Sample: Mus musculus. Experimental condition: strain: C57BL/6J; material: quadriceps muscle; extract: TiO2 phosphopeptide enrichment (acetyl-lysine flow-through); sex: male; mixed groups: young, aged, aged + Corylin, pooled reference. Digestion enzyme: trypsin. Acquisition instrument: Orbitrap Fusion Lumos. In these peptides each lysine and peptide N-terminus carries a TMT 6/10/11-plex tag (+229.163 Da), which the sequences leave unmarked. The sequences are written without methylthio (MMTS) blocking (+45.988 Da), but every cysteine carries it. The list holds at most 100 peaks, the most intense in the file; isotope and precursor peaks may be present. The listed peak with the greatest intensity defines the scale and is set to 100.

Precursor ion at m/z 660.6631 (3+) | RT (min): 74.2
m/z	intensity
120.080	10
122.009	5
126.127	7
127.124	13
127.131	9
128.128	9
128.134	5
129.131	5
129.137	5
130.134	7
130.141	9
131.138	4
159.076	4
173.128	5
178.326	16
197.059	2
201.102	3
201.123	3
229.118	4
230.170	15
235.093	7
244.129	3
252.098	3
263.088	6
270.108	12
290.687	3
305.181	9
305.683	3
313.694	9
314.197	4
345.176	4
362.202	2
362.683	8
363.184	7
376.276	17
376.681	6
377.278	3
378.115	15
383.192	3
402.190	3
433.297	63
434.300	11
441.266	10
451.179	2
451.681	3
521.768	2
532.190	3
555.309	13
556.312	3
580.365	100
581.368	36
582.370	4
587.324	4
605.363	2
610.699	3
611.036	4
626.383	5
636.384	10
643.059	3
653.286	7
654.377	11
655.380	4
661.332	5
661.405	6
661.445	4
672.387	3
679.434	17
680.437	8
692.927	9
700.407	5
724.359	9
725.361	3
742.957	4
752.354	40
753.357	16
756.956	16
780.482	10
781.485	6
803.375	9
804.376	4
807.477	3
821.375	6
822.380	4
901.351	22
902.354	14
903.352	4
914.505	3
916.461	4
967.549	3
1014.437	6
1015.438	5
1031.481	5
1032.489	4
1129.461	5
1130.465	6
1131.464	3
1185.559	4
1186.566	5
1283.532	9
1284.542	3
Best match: AGT(ph)NVCLDATVFGK [firm]
PTMs: phosphorylation on T3; Molecular formula: C77[13C]8H141N18[15N]2O27PS2; Precursor mass error: +0.6 ppm; Backbone bonds with an ion: 10 of 13; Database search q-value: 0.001; Protein: Titin (Ttn, A2ASS6); Protein positions: 21098-21111; Species: Mus musculus
Peaks accounted for: y3 at 580.37; y2 at 433.30; b5 at 752.35; y3 iso1 at 581.37; b6 at 901.35; y4 at 679.43; y1 at 376.28; b5 iso1 at 753.36; cleaved tag at 230.17; CLD internal at 378.12; b6 iso1 at 902.35; b4-H3PO4 at 555.31; reporter at 127.12; b5-H3PO4 at 654.38; y2 iso1 at 434.30; Imm-F at 120.08; y5 at 780.48; b3-H3PO4 at 441.27; reporter at 128.13; b10-H2O at 1283.53; b6-H3PO4 at 803.38; reporter at 127.13; a5 at 724.36; reporter at 130.14; y4 iso1 at 680.44; CL-CO internal at 235.09; b4 at 653.29; reporter at 126.13; reporter at 130.13; b7 at 1014.44; y5 iso1 at 781.49; CL internal at 263.09; b8 iso1 at 1130.47; b7 iso1 at 1015.44; b8 at 1129.46; reporter at 129.13; b8-H3PO4 at 1031.48; reporter at 129.14; reporter at 128.13; TV-CO internal at 173.13; reporter at 131.14; b6 iso2 at 903.35; b7-H3PO4 at 916.46; b8-H3PO4 iso1 at 1032.49; b5-H3PO4 iso1 at 655.38; b6-H3PO4 iso1 at 804.38; y3 iso2 at 582.37; LD internal at 229.12; b10-H2O iso1 at 1284.54; TV internal at 201.12; a5 iso1 at 725.36; b4-H3PO4 iso1 at 556.31; y1 iso1 at 377.28; b8 iso2 at 1131.46; y3(2+) at 290.69